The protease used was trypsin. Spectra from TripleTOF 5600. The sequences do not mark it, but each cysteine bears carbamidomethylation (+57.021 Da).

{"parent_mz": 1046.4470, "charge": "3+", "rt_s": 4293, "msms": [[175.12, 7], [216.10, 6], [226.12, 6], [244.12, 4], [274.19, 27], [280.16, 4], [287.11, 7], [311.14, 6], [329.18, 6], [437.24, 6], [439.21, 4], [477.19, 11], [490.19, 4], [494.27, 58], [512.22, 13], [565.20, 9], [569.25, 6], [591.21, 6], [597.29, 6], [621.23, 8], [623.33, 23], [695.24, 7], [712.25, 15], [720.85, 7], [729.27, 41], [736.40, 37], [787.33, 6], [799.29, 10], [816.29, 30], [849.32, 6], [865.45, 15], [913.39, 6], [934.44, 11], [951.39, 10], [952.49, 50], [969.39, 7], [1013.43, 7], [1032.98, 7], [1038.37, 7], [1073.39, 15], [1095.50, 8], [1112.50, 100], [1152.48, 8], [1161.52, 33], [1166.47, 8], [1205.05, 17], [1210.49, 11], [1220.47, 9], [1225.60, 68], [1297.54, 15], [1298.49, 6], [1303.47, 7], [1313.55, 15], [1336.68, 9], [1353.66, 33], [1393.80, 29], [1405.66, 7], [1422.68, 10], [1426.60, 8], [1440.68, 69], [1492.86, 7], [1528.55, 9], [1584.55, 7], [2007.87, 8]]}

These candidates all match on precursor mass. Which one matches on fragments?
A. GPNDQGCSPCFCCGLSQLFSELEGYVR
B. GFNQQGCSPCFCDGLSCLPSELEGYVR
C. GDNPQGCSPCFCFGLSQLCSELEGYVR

Pick C, GDNPQGCSPCFCFGLSQLCSELEGYVR.

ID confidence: near certain, 99%
Assignments:
- y(1), 175.12
- int SQ, 216.10
- y(2), 274.19
- b(3), 287.11
- int LSQ, 329.18
- y(3), 437.24
- y(4), 494.27
- b(5), 512.22
- b(6), 569.25
- y(5), 623.33
- b(7)-NH3, 712.25
- y(12)^2, 720.85
- b(7), 729.27
- y(6), 736.40
- b(8), 816.29
- y(7), 865.45
- y(8), 952.49
- y(17)^2, 1032.98
- b(10), 1073.39
- y(9)-NH3, 1095.50
- y(9), 1112.50
- y(19)^2, 1161.52
- y(20)^2, 1205.05
- b(11), 1220.47
- y(10), 1225.60
- y(22)^2, 1313.55
- y(11), 1353.66
- y(12)-H2O, 1422.68
- y(12), 1440.68
- b(14), 1584.55